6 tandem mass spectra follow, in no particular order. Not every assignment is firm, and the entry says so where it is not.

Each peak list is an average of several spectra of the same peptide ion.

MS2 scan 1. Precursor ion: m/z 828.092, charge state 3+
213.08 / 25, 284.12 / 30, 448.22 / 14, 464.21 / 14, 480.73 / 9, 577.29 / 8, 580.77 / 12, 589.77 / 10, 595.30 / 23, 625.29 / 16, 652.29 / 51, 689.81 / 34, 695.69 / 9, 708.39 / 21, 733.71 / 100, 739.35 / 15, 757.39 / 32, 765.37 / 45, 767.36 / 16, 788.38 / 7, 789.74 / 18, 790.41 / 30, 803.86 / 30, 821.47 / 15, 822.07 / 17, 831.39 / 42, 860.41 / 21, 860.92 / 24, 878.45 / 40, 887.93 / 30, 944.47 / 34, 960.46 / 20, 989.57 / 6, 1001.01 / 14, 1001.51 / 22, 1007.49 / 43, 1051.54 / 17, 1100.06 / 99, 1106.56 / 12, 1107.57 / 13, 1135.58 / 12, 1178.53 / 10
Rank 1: DPAPTLILPAHDHEVLSLDWDK
How sure: 90%
Assigned peaks: y3 at 448.22 | y14++ at 831.39 | y15++ at 887.93 | y16++ at 944.47 | y17++ at 1001.01 | y18++ at 1051.54 | y19++ at 1100.06 | y19+++ at 733.71 | y20++ at 1135.58 | y20+++ at 757.39 | y21+++ at 789.74 | b2 at 213.08 | b3 at 284.12 | b6 at 595.30 | b7 at 708.39 | b8 at 821.47 | b10 at 989.57 | b5-H2O at 464.21 | b6-H2O at 577.29 | prec-H2O+++ at 822.07 | y17++ M+1 at 1001.51

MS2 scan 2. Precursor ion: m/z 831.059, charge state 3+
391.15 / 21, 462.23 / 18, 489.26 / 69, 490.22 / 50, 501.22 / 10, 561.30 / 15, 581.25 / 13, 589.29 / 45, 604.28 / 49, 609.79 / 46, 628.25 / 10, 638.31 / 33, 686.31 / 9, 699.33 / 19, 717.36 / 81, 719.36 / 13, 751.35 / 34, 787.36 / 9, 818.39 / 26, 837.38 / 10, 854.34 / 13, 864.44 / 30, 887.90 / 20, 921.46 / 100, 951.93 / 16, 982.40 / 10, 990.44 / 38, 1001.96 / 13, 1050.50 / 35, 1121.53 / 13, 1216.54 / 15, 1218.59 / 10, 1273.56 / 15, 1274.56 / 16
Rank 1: ADGFVVQTGDPEGPAEGFIDPSTGK
How sure: 99%
Assigned peaks: y5 at 489.26 | y6 at 604.28 | y8 at 864.44 | y9 at 921.46 | y10 at 1050.50 | y11 at 1121.53 | y12 at 1218.59 | y12++ at 609.79 | y13++ at 638.31 | y15++ at 751.35 | y17++ at 837.38 | y18++ at 887.90 | y19++ at 951.93 | b4 at 391.15 | b5 at 490.22 | b6 at 589.29 | b8 at 818.39 | b10 at 990.44 | b12 at 1216.54 | b13 at 1273.56 | b7-H2O at 699.33 | a5 at 462.23 | a6 at 561.30 | int PEGPAE at 581.25 | b13 M+1 at 1274.56

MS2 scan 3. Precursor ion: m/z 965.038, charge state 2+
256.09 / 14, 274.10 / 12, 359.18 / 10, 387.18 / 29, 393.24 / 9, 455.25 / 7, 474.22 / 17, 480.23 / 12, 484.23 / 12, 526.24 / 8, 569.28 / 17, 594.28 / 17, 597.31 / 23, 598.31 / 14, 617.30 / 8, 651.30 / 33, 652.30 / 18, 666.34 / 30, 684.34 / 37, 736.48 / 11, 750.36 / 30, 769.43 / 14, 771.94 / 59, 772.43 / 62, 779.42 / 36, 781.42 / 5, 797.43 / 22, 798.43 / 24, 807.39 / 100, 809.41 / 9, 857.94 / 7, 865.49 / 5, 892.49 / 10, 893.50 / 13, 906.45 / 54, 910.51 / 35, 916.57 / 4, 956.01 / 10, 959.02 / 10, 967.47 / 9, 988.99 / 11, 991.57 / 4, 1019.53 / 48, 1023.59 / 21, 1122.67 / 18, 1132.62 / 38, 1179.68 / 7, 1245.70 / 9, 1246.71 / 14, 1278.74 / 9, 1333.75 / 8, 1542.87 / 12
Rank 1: ASDLPLSILIVGVGNADFK
How sure: 99%
Assigned peaks: y4 at 480.23 | y5 at 594.28 | y6 at 651.30 | y7 at 750.36 | y8 at 807.39 | y9 at 906.45 | y10 at 1019.53 | y11 at 1132.62 | y12 at 1245.70 | y15 at 1542.87 | y15++ at 771.94 | b3 at 274.10 | b4 at 387.18 | b5 at 484.23 | b6 at 597.31 | b7 at 684.34 | b8 at 797.43 | b9 at 910.51 | b10 at 1023.59 | b11 at 1122.67 | b12 at 1179.68 | b13 at 1278.74 | b3-H2O at 256.09 | b7-H2O at 666.34 | b8-H2O at 779.42 | b9-H2O at 892.49 | a4 at 359.18 | a8 at 769.43 | prec-H2O++ at 956.01 | b6 M+1 at 598.31 | y6 M+1 at 652.30 | y15++ M+1 at 772.43 | y12 M+1 at 1246.71

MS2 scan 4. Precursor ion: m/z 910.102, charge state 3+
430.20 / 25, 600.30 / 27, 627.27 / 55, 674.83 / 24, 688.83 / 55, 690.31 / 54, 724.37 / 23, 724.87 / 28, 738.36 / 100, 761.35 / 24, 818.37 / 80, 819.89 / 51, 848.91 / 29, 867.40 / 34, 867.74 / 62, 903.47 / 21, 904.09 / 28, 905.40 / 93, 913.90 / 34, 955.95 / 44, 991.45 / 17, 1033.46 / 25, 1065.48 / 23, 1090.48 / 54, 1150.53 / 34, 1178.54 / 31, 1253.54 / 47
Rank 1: AGPFGGIFRPDNFVYGQSGAGNN(+0.98)WAK
How sure: 50%
Other candidates: AGPFGGIFRPDNFVYGQSGAGN(+0.98)NWAK [45%]
Assigned peaks (best match): y6 at 690.31 | y7 at 761.35 | y8 at 818.37 | y9 at 905.40 | y10 at 1033.46 | y11 at 1090.48 | y12 at 1253.54 | y12++ at 627.27 | y18++ at 991.45 | y22++ at 1178.54 | y24+++ at 867.40 | b5 at 430.20 | b7 at 600.30 | b9 at 903.47 | b13++ at 688.83 | b14++ at 738.36 | b15++ at 819.89 | b18++ at 955.95 | prec-H2O+++ at 904.09 | y24+++ M+1 at 867.74

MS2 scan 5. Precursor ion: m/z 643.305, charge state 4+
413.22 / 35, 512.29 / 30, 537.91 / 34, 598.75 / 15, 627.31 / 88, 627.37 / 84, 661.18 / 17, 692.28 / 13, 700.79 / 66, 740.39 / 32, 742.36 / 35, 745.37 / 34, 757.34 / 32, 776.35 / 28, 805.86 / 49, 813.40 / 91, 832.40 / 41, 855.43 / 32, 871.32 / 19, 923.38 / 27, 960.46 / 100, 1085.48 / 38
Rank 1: ALFC(+57.02)HLAFPLGEEDDDIDVHTR
How sure: 99%
Assigned peaks: y3 at 413.22 | y4 at 512.29 | y5 at 627.31 | y6 at 740.39 | y7 at 855.43 | y9 at 1085.48 | y12++ at 700.79 | y13++ at 757.34 | y14++ at 805.86 | b6 at 742.36 | b7 at 813.40 | b8 at 960.46 | y10-H2O++ at 598.75 | y12-NH3++ at 692.28

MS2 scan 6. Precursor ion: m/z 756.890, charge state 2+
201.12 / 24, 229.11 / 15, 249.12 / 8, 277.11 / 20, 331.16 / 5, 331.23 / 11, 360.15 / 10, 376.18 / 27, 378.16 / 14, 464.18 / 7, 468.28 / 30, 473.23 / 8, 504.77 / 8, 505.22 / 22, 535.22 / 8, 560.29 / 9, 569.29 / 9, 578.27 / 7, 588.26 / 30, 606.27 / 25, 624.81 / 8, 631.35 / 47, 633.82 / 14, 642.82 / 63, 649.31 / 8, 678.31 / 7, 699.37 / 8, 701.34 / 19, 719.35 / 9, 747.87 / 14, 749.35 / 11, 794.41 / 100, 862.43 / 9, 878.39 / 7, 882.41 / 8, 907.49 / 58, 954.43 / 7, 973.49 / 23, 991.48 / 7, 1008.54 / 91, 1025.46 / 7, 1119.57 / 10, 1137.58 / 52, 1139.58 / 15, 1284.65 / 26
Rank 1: DIFETIYYHALK
How sure: 99%
Assigned peaks: y3 at 331.23 | y4 at 468.28 | y5 at 631.35 | y6 at 794.41 | y7 at 907.49 | y8 at 1008.54 | y8++ at 504.77 | y9 at 1137.58 | y9++ at 569.29 | y10 at 1284.65 | y10++ at 642.82 | y11++ at 699.37 | b2 at 229.11 | b3 at 376.18 | b4 at 505.22 | b5 at 606.27 | b6 at 719.35 | b7 at 882.41 | y9-H2O at 1119.57 | y9-H2O++ at 560.29 | y10-H2O++ at 633.82 | b5-H2O at 588.26 | b6-H2O at 701.34 | a2 at 201.12 | a5 at 578.27 | prec-H2O++ at 747.87 | int FE-CO at 249.12 | int FE at 277.11 | int FET-H2O at 360.15 | int FET at 378.16 | int YYH at 464.18 | int YYHA at 535.22

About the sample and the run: The sample was taken from Zea mays. Frag. method: CID.